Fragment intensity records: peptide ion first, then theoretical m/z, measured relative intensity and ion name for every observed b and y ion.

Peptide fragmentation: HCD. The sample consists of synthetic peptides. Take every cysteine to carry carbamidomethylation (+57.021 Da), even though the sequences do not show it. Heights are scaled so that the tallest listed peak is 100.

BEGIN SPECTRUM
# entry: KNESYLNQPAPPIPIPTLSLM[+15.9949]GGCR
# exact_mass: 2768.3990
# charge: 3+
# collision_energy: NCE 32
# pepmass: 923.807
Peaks
175.119	7 y1
243.145	3 b2
355.160	2 y6++
372.188	4 b3
392.171	2 y3
425.209	3 b7++
449.193	12 y4
455.218	2 y8++
459.220	3 b4
489.238	8 b8++
537.764	5 b9++
554.268	69 y10++
573.283	4 b10++
596.228	10 y5
610.810	2 y11++
621.809	5 b11++
622.283	14 b5
659.336	6 y12++
670.336	3 b12++
709.312	9 y6
715.878	2 y13++
735.367	19 b6
775.404	2 b14++
796.344	30 y7
812.931	85 y15++
849.410	14 b7
909.428	19 y8
977.469	35 b8
1010.476	13 y9
1074.521	4 b9
1107.529	100 y10
1145.559	71 b10
1220.613	5 y11
1242.611	4 b11
1317.665	66 y12
1339.664	3 b12
1430.749	2 y13
1452.748	18 b13
1527.802	4 y14
1624.855	7 y15
1662.885	3 b15
END SPECTRUM

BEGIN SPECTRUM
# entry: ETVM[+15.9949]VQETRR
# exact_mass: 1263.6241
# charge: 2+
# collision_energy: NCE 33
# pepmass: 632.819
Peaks
175.119	100 y1
231.098	45 b2
330.166	20 b3
394.722	21 y6++
432.268	33 y3
468.240	7 y7++
477.201	8 b4
517.774	12 y8++
561.310	17 y4
568.298	22 y9++
689.369	24 y5
788.437	16 y6
935.473	6 y7
1090.520	7 b9
END SPECTRUM

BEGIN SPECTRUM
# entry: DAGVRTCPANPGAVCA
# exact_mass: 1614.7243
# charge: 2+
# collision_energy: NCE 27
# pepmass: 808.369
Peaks
250.086	64 y2
349.154	19 y3
429.200	2 b8++
499.262	2 b5
521.740	13 b10++
570.267	3 b11++
574.265	75 y6
598.777	27 b12++
600.310	2 b6
634.296	36 b13++
683.830	11 b14++
688.308	4 y7
760.341	17 b7
763.846	9 b15++
856.398	8 y9
928.431	15 b9
1042.474	100 b10
1196.548	7 b12
1267.585	22 b13
1366.653	24 b14
END SPECTRUM

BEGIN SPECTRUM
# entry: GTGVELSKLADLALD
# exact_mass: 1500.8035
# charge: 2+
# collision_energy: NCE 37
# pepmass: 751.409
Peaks
134.045	7 y1
159.076	20 b2
216.098	11 b3
247.129	100 y2
315.166	24 b4
318.166	6 y3
444.209	14 b5
536.288	10 b11++
557.293	16 b6
644.325	9 b7
772.420	13 b8
858.493	5 y8
885.504	24 b9
945.525	6 y9
956.541	20 b10
1058.609	3 y10
1071.568	66 b11
1184.652	9 b12
1187.652	3 y11
1255.689	13 b13
END SPECTRUM

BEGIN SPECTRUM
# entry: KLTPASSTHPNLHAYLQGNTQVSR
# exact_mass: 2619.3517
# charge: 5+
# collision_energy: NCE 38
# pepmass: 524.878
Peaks
175.119	100 y1
242.186	12 b2
262.151	67 y2
295.666	4 y5++
343.234	13 b3
361.219	93 y3
462.249	24 b13+++
462.251	24 b9++
485.928	22 b14+++
489.278	47 y4
496.264	5 y13+++
540.283	10 b15+++
567.799	10 b11++
590.326	21 y5
624.341	26 b12++
692.870	17 b13++
704.369	9 y6
728.389	22 b14++
786.436	7 b8
809.920	11 b15++
END SPECTRUM

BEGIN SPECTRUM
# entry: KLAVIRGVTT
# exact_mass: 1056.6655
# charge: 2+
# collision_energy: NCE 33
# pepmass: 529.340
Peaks
120.066	7 y1
221.113	9 y2
242.186	15 b2
313.223	5 b3
341.242	1 b6++
369.753	1 b7++
373.232	1 y7++
377.203	1 y4
412.292	4 b4
419.287	6 b8++
465.293	1 y9++
469.811	10 b9++
525.376	1 b5
533.304	6 y5
646.388	17 y6
681.477	1 b6
738.498	1 b7
745.457	19 y7
816.494	100 y8
837.567	5 b8
929.578	48 y9
938.615	1 b9
END SPECTRUM

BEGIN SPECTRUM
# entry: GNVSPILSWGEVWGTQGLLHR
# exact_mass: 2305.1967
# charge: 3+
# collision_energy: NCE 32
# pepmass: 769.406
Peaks
172.072	100 b2
175.119	18 y1
271.140	36 b3
312.178	18 y2
358.172	23 b4
362.217	1 y6++
412.741	1 y7++
425.262	17 y3
441.251	2 y8++
534.291	8 y9++
538.346	4 y4
568.309	1 b6
583.825	3 y10++
595.367	21 y5
648.346	1 y11++
676.857	8 y12++
723.426	13 y6
769.897	12 y13++
813.413	17 y14++
824.474	12 y7
869.955	20 y15++
881.495	66 y8
926.497	4 y16++
975.023	42 y17++
1018.539	14 y18++
1067.574	66 y9
1166.643	23 y10
1295.686	9 y11
1352.707	36 y12
1538.786	12 y13
1625.818	18 y14
1738.902	5 y15
END SPECTRUM

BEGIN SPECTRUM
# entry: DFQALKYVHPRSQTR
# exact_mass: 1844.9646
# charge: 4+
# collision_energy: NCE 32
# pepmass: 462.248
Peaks
175.119	23 y1
263.103	10 b2
294.495	3 y7+++
372.709	45 y6++
381.872	2 y9+++
391.161	4 b3
424.570	17 y10+++
441.239	32 y7++
485.944	26 y12+++
490.773	33 y8++
528.630	17 y13+++
572.305	100 y9++
577.653	8 y14+++
636.352	52 y10++
678.365	4 b11++
692.894	20 y11++
728.413	11 y12++
866.441	2 b7
END SPECTRUM

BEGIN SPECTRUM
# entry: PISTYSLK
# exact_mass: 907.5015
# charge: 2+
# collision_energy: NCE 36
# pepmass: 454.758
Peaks
147.113	56 y1
211.144	31 b2
260.197	46 y2
298.176	12 b3
347.229	66 y3
399.224	5 b4
510.292	37 y4
562.287	1 b5
611.340	19 y5
698.372	100 y6
811.456	38 y7
END SPECTRUM

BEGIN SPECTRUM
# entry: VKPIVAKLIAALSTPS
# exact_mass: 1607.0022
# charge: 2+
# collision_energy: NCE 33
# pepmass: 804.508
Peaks
106.050	1 y1
203.103	100 y2
228.171	14 b2
304.150	11 y3
391.182	1 y4
425.300	1 b8++
438.307	2 b4
481.842	1 b9++
517.360	1 b10++
536.324	1 y11++
537.376	2 b5
552.879	2 b11++
608.413	2 b6
609.421	2 b12++
652.937	1 b13++
703.461	1 b14++
736.508	3 b7
849.592	5 b8
962.676	5 b9
1033.713	4 b10
1071.641	1 y11
1104.750	6 b11
1217.834	6 b12
1304.866	2 b13
1380.846	2 y14
1405.914	5 b14
END SPECTRUM